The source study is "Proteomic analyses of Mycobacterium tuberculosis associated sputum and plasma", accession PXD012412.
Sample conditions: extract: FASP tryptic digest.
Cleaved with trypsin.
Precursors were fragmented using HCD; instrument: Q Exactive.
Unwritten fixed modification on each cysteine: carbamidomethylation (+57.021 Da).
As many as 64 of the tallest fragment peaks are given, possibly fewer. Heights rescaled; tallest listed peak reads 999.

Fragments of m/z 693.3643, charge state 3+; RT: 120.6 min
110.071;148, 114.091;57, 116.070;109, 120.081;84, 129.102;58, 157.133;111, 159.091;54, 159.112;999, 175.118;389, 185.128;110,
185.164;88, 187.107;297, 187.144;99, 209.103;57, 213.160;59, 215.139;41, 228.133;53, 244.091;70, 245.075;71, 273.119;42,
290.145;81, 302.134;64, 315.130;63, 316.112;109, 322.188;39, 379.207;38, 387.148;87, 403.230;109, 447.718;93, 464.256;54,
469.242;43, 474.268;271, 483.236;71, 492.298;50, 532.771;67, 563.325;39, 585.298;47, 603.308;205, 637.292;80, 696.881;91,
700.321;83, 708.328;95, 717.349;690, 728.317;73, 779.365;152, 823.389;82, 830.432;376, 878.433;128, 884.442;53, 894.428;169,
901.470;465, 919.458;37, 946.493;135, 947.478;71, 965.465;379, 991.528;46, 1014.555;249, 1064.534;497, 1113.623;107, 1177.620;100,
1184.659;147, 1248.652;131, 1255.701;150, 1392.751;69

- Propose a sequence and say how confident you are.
  SVDEAALHAAVIAINEAIDR
Match confidence: near certain, 99%

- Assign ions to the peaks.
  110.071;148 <imm H>, 114.091;57 <?>, 116.070;109 <?>, 120.081;84 <?>, 129.102;58 <?>, 157.133;111 <internal AL-CO>, 159.091;54 <?>, 159.112;999 <a2>, 175.118;389 <y1>, 185.128;110 <internal AL>,
185.164;88 <internal VI-CO>, 187.107;297 <b2>, 187.144;99 <?>, 209.103;57 <internal HA>, 213.160;59 <internal VI>, 215.139;41 <?>, 228.133;53 <internal IN>, 244.091;70 <internal NE>, 245.075;71 <internal DE>, 273.119;42 <y2-NH3>,
290.145;81 <y2>, 302.134;64 <b3>, 315.130;63 <internal NEA>, 316.112;109 <internal DEA>, 322.188;39 <internal ALH>, 379.207;38 <internal HAAV>, 387.148;87 <internal DEAA>, 403.230;109 <y3>, 447.718;93 <b9++>, 464.256;54 <?>,
469.242;43 <?>, 474.268;271 <y4>, 483.236;71 <b10++>, 492.298;50 <?>, 532.771;67 <b11++>, 563.325;39 <?>, 585.298;47 <y5-H2O>, 603.308;205 <y5>, 637.292;80 <?>, 696.881;91 <y13++>,
700.321;83 <y6-NH3>, 708.328;95 <?>, 717.349;690 <y6>, 728.317;73 <?>, 779.365;152 <?>, 823.389;82 <b8>, 830.432;376 <y7>, 878.433;128 <?>, 884.442;53 <y8-NH3>, 894.428;169 <b9>,
901.470;465 <y8>, 919.458;37 <?>, 946.493;135 <y18++>, 947.478;71 <?>, 965.465;379 <b10>, 991.528;46 <?>, 1014.555;249 <y9>, 1064.534;497 <b11>, 1113.623;107 <y10>, 1177.620;100 <b12>,
1184.659;147 <y11>, 1248.652;131 <b13>, 1255.701;150 <y12>, 1392.751;69 <y13>

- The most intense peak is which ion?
  What appears at m/z 159.112 is a2, namely the first 2 residues (SV), charge 1+, minus CO.

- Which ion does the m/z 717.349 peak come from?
  The peak at m/z 717.349 is assigned to y6, which represents the last 6 residues (NEAIDR), charge 1+.

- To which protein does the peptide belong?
  Ras GTPase-activating-like protein IQGAP1 (IQGAP1, P46940, Homo sapiens), residues 211 to 230.

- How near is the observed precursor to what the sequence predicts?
  theoretical_mz=693.3674; error=-4.5 ppm.